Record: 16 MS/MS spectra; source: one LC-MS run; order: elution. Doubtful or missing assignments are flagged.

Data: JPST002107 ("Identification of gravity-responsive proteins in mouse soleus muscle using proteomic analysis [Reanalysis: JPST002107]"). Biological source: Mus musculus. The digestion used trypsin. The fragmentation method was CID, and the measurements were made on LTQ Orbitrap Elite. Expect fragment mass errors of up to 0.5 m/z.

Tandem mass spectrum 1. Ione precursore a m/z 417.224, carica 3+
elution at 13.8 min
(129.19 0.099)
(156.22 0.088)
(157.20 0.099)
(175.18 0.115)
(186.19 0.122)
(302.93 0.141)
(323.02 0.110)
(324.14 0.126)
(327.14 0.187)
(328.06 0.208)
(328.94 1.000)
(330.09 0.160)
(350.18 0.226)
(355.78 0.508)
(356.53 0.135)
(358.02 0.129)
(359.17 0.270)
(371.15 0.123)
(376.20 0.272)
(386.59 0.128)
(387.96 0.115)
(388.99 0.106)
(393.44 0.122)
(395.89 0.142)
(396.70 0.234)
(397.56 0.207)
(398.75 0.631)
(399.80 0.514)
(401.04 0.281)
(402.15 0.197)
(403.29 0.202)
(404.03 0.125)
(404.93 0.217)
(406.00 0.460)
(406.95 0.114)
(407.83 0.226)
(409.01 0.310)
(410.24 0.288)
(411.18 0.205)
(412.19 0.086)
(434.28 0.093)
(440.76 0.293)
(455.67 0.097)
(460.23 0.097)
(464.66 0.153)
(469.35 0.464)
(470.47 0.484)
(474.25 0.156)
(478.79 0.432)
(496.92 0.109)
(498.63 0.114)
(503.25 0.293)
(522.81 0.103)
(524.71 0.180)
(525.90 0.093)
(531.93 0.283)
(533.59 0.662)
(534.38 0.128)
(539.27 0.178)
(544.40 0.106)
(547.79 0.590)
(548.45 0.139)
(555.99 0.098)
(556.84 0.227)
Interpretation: ALKGPAPAHGH(cam)H
Conf.: very low, 35%
Could also be: ALKGPAPAH(cam)GHH [very low, 15%]; ALK(cam)GPAPAHGHH [very low, 10%]; something else [low, 40%]
The site of the modification is ambiguous.
Fragment matches (first sequence): 156.22 is y1, 157.20 is a2 or b3++, 350.18 is y2, 440.76 is y8++, 469.35 is y9++, 533.59 is y10++, 547.79 is b11++

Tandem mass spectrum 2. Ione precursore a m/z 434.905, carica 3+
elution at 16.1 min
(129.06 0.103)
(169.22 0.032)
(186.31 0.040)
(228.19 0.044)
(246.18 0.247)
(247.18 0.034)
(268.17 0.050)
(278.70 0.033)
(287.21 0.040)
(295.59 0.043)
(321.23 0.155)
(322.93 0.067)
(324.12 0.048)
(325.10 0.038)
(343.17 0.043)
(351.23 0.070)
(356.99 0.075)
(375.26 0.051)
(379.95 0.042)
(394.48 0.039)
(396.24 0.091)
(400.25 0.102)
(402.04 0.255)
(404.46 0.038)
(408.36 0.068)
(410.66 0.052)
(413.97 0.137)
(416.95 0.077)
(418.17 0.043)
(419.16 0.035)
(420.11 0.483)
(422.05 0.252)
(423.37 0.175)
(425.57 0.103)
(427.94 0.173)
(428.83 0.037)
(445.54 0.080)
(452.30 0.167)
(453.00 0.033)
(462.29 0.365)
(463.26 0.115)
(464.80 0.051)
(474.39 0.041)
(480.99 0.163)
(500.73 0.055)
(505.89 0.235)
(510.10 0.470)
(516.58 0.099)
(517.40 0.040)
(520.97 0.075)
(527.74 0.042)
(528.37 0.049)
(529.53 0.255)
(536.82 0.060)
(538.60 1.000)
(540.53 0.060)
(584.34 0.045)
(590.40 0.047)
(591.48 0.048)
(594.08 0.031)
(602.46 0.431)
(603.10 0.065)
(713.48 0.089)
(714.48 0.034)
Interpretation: VKDALE(cam)KSEAR
Conf.: very low, 35%
Could also be: VK(cam)DALEKSEAR [very low, 25%]; VKD(cam)ALEKSEAR [very low, 5%]; something else [very low, 35%]
The site of the modification is ambiguous.
Fragment matches (first sequence): 246.18 is y2, 321.23 is y8+++, 343.17 is b3, 375.26 is y3, 396.24 is b4-H2O or y10-H2O+++, 402.04 is y10+++, 445.54 is y7++, 462.29 is y4, 463.26 is y4 isotope, 480.99 is y8++, 529.53 is b9++ or y9-H2O++, 538.60 is y9++, 590.40 is y5, 602.46 is y10++, 713.48 is b6, 714.48 is b6 isotope

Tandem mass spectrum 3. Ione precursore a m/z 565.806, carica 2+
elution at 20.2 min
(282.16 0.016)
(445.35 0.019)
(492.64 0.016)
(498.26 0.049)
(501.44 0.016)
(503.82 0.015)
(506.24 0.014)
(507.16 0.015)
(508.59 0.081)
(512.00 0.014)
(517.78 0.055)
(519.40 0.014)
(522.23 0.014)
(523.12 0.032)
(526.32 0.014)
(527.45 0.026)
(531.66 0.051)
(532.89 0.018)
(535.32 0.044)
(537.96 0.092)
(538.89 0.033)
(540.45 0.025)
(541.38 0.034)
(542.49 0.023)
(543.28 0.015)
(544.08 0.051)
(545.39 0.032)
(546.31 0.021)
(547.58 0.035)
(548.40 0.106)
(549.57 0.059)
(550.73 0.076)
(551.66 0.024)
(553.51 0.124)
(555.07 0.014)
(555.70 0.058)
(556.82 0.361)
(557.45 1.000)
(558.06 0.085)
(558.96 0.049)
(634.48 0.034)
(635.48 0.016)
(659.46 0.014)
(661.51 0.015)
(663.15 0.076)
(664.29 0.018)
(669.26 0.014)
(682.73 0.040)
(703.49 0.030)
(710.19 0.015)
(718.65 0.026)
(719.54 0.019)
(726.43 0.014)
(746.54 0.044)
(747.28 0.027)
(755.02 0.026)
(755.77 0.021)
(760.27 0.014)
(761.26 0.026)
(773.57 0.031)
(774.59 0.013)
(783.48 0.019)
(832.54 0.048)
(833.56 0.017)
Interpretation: none found

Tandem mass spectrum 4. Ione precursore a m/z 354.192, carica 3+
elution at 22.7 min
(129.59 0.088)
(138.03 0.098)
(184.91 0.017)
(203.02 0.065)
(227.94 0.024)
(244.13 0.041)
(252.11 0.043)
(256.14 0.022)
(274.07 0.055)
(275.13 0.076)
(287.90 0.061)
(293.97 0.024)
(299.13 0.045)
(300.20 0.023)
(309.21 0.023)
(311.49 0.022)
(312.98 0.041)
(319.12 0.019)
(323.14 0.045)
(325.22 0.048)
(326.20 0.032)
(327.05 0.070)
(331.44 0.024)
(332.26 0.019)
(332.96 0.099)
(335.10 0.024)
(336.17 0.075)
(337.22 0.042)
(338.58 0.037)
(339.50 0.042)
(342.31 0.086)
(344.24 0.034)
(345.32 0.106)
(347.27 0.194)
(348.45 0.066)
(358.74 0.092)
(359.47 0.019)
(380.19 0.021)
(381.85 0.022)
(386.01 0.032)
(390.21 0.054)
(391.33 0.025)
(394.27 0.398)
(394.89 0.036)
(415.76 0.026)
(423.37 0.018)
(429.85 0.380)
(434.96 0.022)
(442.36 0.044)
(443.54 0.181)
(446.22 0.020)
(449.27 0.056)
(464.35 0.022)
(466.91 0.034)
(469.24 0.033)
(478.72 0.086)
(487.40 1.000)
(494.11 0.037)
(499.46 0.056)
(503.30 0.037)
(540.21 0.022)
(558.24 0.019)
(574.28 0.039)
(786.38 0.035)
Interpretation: SN(deam)AAAAALDKK
Conf.: very high, 98%
Could also be: nothing close
Modified residues: deamidation on N2; Molecular formula: C44H77N13O17; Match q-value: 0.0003; Residues whose order the peaks leave open: none
Fragment matches: 138.03 is y2++ or b3++, 203.02 is b2, 244.13 is b6++, 274.07 is b3, 275.13 is y2, 323.14 is y6++, 336.17 is b8++, 358.74 is y7++, 390.21 is y3, 394.27 is y8++, 429.85 is y9++, 478.72 is y10-NH3++ or y10-H2O++, 487.40 is y10++, 503.30 is y4, 540.21 is b7-H2O, 558.24 is b7, 574.28 is y5, 786.38 is b9

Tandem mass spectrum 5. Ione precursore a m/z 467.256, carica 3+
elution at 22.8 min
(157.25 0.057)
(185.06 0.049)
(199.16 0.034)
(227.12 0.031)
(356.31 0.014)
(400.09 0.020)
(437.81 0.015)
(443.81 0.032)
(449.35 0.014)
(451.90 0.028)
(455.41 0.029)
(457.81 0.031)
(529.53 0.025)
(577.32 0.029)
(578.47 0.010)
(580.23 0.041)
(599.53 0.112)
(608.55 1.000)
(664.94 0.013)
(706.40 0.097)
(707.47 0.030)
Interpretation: not identified

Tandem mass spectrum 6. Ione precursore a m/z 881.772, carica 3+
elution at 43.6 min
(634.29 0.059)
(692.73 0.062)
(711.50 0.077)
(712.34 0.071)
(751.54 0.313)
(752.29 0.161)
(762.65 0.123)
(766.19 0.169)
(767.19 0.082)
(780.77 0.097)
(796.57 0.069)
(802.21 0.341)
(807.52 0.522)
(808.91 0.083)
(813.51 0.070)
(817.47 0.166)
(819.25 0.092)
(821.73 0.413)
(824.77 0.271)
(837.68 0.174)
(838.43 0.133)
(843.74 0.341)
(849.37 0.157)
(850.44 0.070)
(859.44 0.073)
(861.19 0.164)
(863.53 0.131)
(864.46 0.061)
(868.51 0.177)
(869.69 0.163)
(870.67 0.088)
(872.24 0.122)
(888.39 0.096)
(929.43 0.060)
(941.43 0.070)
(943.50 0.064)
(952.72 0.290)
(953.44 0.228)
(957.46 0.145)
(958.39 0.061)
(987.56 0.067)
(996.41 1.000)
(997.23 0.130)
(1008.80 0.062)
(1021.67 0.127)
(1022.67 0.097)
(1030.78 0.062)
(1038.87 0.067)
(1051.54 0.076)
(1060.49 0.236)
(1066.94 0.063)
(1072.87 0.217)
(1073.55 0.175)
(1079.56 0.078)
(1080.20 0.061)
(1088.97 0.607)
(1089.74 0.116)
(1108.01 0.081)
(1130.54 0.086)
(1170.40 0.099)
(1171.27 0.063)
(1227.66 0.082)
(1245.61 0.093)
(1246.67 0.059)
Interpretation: TSDYGQSETATPALAQPQPAKPVER with an M+1 precursor
Conf.: low, 55%
Could also be: TSDYGQSETATPALAQ(deam)PQPAKPVER [very low, 20%]; TSDYGQSETATPALAQPQ(deam)PAKPVER [very low, 5%]; something else [very low, 20%]
Fragment matches (first sequence): 634.29 is b6-H2O, 751.54 is y14++, 796.57 is y7, 802.21 is y15++, 837.68 is y16++, 868.51 is b8, 888.39 is y17++, 952.72 is y18++, 996.41 is y19++, 1021.67 is y9, 1022.67 is y9 isotope, 1060.49 is y20++, 1088.97 is y21++, 1170.40 is y22++ or b23++, 1227.66 is y23++

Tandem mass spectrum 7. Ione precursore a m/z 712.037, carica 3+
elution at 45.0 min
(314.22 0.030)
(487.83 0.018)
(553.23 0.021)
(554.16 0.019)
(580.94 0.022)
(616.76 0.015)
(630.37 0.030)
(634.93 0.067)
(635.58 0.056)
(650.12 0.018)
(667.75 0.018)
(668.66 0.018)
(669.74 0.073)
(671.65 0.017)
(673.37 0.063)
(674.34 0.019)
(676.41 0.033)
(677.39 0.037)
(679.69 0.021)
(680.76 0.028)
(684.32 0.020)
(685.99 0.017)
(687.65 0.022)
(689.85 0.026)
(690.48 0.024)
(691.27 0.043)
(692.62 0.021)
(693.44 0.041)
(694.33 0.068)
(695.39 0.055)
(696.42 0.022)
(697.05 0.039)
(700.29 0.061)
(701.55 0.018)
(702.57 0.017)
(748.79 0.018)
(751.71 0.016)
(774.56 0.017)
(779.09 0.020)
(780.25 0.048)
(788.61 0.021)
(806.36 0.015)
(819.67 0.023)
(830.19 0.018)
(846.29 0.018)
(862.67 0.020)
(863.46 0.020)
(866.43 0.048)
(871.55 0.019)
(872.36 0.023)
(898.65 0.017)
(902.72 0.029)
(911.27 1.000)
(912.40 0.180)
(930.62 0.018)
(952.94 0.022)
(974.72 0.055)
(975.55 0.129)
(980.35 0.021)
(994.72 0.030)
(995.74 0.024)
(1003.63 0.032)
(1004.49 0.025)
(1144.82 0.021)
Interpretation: KK(cam)PLNIDYMGEDQLREK
Conf.: low, 50%
Could also be: K(cam)KPLNIDYMGEDQLREK [very low, 15%]; (cam)-KKPLNIDYMGEDQLREK [very low, 10%]; something else [very low, 25%]
The site of the modification is ambiguous.
Fragment matches (first sequence): 314.22 is b2, 553.23 is y9++, 580.94 is b9++, 634.93 is y10++, 673.37 is y5, 674.34 is y5 isotope, 788.61 is y6, 866.43 is b7, 911.27 is y15++, 1003.63 is y16++

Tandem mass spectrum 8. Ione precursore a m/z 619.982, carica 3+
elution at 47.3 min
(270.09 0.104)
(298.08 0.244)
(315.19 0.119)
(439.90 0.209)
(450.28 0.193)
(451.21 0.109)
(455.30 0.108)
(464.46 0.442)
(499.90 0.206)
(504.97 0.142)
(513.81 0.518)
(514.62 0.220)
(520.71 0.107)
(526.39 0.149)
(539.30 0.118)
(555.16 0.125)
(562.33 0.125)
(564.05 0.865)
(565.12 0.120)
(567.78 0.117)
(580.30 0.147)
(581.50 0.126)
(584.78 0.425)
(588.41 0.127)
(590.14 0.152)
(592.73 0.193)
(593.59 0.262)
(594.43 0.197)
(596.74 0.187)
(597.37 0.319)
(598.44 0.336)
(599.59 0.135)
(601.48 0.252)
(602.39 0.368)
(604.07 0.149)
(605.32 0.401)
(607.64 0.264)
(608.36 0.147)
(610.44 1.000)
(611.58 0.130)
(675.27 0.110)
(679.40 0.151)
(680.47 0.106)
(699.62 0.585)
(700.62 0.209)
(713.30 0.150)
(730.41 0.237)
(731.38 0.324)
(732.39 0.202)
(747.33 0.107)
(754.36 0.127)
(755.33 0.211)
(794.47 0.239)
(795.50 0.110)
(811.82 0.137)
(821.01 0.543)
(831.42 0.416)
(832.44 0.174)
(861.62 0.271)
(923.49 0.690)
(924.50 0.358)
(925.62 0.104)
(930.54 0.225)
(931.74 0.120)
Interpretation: HKGC(cam)FTPVVTDPITER with an M+1 precursor
Conf.: low, 55%
Could also be: something else [low, 45%]
Fragment matches: 455.30 is b8-H2O++ or a4, 464.46 is b8++, 513.81 is b9++, 564.05 is y10++, 713.30 is b6-H2O or y6-NH3, 730.41 is y6, 731.38 is b6, 732.39 is b6 isotope, 831.42 is y7, 832.44 is y7 isotope, 930.54 is y8, 931.74 is y8 isotope

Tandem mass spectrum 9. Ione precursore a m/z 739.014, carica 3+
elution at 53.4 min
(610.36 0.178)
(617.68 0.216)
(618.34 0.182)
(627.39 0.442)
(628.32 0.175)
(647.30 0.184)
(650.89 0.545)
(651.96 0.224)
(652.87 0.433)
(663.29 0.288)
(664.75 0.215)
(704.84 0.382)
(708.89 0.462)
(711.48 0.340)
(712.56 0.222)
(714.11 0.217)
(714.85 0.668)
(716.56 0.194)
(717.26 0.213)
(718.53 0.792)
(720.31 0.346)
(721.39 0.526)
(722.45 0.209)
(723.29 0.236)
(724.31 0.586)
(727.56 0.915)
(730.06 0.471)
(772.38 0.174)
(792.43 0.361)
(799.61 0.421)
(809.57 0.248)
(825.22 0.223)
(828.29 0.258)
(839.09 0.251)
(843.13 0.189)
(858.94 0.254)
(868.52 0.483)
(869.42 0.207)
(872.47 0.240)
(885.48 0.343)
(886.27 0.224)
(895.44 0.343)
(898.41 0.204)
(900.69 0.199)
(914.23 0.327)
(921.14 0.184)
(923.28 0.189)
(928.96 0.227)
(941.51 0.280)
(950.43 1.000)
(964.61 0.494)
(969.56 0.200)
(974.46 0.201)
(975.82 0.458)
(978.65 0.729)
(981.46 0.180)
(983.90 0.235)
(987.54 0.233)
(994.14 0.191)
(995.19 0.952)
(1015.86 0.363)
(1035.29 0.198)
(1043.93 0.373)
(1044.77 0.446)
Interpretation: KMEGD(cam)LNEMEIQLNHSNR
Conf.: very low, 25%
Could also be: KME(cam)GDLNEMEIQLNHSNR [very low, 15%]; KM(cam)EGDLNEMEIQLNHSNR [very low, 10%]; K(cam)MEGDLNEMEIQLNHSNR [very low, 10%]; something else [low, 40%]
The site of the modification is ambiguous.
Fragment matches (first sequence): 617.68 is b10++, 618.34 is b5, 627.39 is y5, 628.32 is y5 isotope, 652.87 is y16+++, 799.61 is y13++, 868.52 is y7, 869.42 is y7 isotope, 885.48 is y14++, 914.23 is y15++, 974.46 is b8, 978.65 is y16++, 981.46 is y8, 1043.93 is y17++

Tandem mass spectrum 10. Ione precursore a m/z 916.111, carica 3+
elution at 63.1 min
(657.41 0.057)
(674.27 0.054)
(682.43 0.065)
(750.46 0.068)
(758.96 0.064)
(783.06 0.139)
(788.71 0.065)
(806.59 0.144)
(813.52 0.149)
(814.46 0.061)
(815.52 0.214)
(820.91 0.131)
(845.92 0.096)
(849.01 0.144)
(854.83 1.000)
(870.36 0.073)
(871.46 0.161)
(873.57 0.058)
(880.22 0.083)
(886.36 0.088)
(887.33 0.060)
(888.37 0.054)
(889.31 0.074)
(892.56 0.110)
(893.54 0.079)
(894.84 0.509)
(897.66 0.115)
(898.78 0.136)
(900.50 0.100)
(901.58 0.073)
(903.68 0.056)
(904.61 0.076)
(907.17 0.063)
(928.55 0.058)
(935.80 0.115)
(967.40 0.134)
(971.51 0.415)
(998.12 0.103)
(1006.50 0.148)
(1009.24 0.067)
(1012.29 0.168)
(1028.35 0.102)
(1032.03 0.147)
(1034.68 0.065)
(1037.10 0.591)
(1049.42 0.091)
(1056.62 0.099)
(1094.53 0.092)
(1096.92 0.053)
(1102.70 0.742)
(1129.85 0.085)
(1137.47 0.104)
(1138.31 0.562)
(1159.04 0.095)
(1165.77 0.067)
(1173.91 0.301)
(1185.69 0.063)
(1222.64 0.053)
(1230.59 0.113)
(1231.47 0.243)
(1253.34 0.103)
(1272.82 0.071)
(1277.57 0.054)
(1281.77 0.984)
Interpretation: AITDAAMMAEELKK(cm)EQDTSAHLER
Conf.: very low, 20%
Could also be: AITDAAMMAEELK(cm)KEQDTSAHLER [very low, 20%]; something else [low, 60%]
The site of the modification is ambiguous.
Fragment matches (first sequence): 674.27 is b7, 750.46 is y12++, 813.52 is y7, 814.46 is y7 isotope, 845.92 is b15++, 854.83 is y22+++, 871.46 is y14++, 892.56 is y23+++, 928.55 is y8, 967.40 is b17++, 971.51 is y16++, 1037.10 is y17++, 1056.62 is y9, 1096.92 is b20++, 1102.70 is y18++, 1138.31 is y19++, 1165.77 is b21++, 1173.91 is y20++, 1185.69 is y10, 1231.47 is y21++, 1281.77 is y22++

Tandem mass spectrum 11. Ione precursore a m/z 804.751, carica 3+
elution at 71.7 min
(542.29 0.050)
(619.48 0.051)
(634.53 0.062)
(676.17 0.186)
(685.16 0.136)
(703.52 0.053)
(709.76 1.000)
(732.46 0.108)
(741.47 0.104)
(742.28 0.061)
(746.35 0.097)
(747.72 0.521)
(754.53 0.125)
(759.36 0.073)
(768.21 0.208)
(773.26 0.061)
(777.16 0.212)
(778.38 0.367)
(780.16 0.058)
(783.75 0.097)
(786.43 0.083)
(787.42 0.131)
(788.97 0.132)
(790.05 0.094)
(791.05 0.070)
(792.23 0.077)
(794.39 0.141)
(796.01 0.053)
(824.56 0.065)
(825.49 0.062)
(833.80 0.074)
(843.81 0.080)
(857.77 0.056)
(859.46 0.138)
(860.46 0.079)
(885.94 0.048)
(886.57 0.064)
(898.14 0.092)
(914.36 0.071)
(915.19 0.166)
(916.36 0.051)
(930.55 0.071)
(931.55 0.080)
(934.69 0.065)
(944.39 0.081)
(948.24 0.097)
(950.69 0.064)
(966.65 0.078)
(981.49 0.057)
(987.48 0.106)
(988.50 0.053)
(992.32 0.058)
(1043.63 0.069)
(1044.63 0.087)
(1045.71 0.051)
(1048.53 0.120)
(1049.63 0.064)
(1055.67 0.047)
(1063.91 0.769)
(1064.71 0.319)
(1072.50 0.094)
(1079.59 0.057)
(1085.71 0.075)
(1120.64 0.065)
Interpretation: ATLPEADGERQSILAIQN(deam)EVEK
Conf.: very low, 25%
Could also be: ATLPEADGERQ(deam)SILAIQNEVEK [very low, 20%]; ATLPEADGERQSILAIQNEVEK with an M+1 precursor [very low, 15%]; ATLPEADGERQSILAIQ(deam)NEVEK [very low, 10%]; something else [very low, 30%]
Fragment matches (first sequence): 685.16 is b13++, 709.76 is y19+++, 732.46 is b14-H2O++, 741.47 is b14++, 747.72 is y20+++, 777.16 is b15++, 931.55 is y8, 1044.63 is y9, 1045.71 is y9 isotope, 1063.91 is y19++, 1120.64 is y20++

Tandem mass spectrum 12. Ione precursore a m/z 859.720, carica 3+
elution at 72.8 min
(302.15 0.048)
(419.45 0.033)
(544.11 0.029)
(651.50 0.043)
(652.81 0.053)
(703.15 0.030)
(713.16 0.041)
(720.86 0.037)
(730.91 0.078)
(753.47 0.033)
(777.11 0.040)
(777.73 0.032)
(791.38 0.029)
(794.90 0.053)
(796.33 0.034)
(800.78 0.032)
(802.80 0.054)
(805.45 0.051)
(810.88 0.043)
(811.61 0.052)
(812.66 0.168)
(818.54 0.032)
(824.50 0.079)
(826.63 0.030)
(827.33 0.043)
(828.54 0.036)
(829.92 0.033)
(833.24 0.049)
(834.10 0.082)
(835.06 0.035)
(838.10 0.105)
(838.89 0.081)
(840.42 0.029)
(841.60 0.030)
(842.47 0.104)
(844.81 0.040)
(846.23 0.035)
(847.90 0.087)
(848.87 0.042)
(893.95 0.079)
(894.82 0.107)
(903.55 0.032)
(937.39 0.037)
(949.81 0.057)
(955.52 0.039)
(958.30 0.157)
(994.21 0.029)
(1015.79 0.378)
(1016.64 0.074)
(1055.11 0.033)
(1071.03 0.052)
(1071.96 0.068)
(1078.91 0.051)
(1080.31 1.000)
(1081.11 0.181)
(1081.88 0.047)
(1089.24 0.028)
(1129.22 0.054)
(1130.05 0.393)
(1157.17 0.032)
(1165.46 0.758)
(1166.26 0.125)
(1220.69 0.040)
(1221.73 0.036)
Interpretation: FTAVEDQYYC(cam)VDC(cam)YK(cam)NFVAK
Conf.: very low, 30%
Could also be: something else [moderate, 70%]
Fragment matches: 302.15 is b3-H2O, 730.91 is y11++, 791.38 is b7, 812.66 is y12++, 893.95 is y13++, 937.39 is b8-NH3, 958.30 is y14++, 1015.79 is y15++, 1080.31 is y16++, 1165.46 is y18++

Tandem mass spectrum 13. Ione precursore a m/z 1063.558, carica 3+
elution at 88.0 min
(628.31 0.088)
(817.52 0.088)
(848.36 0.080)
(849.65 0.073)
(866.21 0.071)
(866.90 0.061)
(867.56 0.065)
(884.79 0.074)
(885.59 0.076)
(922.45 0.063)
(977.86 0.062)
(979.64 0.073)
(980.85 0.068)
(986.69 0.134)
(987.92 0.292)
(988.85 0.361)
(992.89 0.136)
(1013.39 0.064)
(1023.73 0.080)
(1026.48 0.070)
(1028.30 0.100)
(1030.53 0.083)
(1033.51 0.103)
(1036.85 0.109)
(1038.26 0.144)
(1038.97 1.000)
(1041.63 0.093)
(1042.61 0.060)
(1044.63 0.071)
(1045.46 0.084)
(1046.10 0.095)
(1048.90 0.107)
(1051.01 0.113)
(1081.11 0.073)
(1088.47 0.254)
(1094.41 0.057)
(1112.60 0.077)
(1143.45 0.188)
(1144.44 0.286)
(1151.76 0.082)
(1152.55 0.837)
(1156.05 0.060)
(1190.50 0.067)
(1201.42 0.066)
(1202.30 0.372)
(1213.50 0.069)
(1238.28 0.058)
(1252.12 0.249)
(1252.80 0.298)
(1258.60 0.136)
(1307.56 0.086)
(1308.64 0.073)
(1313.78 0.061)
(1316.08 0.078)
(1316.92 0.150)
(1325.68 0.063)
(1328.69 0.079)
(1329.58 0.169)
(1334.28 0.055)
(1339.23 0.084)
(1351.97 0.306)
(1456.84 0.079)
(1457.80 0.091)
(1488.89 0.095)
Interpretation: IVSGEAQTVQVTPEN(deam)LQDFVGKPVFTVER
Conf.: very low, 30%
Could also be: IVSGEAQTVQVTPENLQ(deam)DFVGKPVFTVER [very low, 10%]; something else [low, 60%]
The site of the modification is ambiguous.
Fragment matches (first sequence): 885.59 is b9, 988.85 is y17++, 992.89 is y27+++, 1013.39 is b10, 1038.97 is y18++, 1088.47 is y19++, 1112.60 is b11, 1152.55 is y20++, 1202.30 is y21++, 1213.50 is b12, 1252.80 is y22++, 1316.92 is y23++, 1351.97 is y24++, 1488.89 is y27++

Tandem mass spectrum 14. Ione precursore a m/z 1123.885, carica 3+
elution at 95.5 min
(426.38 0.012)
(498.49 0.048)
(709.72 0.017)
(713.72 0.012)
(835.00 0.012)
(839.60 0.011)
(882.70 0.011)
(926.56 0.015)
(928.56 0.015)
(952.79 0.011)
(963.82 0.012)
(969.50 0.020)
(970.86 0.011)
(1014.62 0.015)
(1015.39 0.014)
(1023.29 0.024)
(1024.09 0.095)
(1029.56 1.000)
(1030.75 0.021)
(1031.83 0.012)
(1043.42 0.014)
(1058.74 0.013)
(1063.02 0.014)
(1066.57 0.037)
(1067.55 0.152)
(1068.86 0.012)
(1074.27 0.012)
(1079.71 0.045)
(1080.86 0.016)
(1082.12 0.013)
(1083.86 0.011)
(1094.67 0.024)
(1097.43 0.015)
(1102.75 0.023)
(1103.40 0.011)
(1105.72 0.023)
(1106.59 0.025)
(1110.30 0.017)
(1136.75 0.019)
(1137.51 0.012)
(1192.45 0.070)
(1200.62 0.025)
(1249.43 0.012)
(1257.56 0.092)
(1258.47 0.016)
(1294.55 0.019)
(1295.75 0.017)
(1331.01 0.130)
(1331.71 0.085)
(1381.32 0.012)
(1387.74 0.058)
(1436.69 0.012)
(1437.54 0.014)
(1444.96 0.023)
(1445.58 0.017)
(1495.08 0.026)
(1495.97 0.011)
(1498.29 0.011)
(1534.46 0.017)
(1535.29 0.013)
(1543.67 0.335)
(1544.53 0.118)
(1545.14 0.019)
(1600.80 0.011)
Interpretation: GIIPTNLFLQ(deam)DEDEDEDELAGKSPEDLPLR
Conf.: very low, 35%
Could also be: GIIPTNLFLQDEDEDEDELAGKSPEDLPLR with an M+1 precursor [very low, 35%]; something else [very low, 30%]
The extra dalton could be deamidation or an isotope peak.
Fragment matches (first sequence): 498.49 is y4, 969.50 is b9, 1067.55 is y28+++, 1331.01 is y23++, 1387.74 is y24++, 1444.96 is y25++, 1495.08 is y26++, 1543.67 is y27++

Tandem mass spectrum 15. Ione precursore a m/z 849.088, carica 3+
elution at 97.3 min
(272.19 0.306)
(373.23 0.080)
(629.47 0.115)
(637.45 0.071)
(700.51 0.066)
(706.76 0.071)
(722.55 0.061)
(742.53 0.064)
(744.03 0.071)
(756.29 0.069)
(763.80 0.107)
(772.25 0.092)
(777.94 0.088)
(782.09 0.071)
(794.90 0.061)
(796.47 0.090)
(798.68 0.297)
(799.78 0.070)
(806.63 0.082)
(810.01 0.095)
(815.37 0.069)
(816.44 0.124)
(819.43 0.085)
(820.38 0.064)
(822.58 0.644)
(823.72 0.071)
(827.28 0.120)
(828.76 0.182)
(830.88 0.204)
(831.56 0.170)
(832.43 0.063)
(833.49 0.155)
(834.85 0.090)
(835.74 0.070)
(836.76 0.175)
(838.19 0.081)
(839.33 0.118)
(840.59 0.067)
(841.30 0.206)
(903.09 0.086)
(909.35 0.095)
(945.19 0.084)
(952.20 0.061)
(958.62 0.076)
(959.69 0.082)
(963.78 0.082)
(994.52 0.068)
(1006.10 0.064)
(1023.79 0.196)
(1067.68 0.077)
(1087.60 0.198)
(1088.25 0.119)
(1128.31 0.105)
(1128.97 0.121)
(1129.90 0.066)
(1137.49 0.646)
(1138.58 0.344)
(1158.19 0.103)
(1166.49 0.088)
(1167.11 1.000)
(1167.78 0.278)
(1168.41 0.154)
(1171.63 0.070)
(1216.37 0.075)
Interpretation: VLGTEDLYDYIDKYNIELDPR with an M+1 precursor
Conf.: low, 40%
Could also be: VLGTEDLYDYIDKYN(deam)IELDPR [very low, 35%]; something else [very low, 25%]
The extra dalton could be deamidation or an isotope peak.
Fragment matches (first sequence): 272.19 is y2, 629.47 is y5, 742.53 is y6, 763.80 is b13++, 827.28 is y13++, 839.33 is y7-NH3, 909.35 is y14++, 958.62 is b16++, 1087.60 is y17++, 1137.49 is b19++, 1166.49 is y19++

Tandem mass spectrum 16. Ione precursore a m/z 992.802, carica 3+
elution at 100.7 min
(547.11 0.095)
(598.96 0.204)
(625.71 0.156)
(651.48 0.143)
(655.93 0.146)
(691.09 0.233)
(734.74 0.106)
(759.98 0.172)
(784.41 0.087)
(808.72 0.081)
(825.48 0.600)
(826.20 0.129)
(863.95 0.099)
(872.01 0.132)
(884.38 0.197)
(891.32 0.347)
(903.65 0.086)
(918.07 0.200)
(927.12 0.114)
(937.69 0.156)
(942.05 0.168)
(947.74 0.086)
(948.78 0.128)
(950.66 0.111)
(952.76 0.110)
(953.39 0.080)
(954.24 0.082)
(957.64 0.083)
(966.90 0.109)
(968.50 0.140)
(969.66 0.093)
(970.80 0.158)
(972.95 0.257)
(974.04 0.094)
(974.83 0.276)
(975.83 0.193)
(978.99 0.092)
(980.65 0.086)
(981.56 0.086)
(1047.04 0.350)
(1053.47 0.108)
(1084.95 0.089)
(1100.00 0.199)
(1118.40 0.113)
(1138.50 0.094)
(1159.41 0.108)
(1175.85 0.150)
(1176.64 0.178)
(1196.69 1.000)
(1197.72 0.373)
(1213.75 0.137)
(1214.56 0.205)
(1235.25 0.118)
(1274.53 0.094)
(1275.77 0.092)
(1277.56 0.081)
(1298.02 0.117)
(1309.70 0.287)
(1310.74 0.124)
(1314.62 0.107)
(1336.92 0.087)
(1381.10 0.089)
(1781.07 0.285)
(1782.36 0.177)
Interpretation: VTATYNQSPASFLSSILPSQPDYC(cam)N(deam)SK
Conf.: low, 55%
Could also be: something else [low, 45%]
Fragment matches: 598.96 is y10++, 691.09 is b13++, 734.74 is b14++, 825.48 is b16-H2O++, 884.38 is y7, 891.32 is b17++, 972.95 is y17++, 1047.04 is b20++, 1100.00 is y20++, 1196.69 is y10, 1197.72 is y10 isotope, 1309.70 is y11, 1310.74 is y11 isotope, 1314.62 is b24++, 1781.07 is b17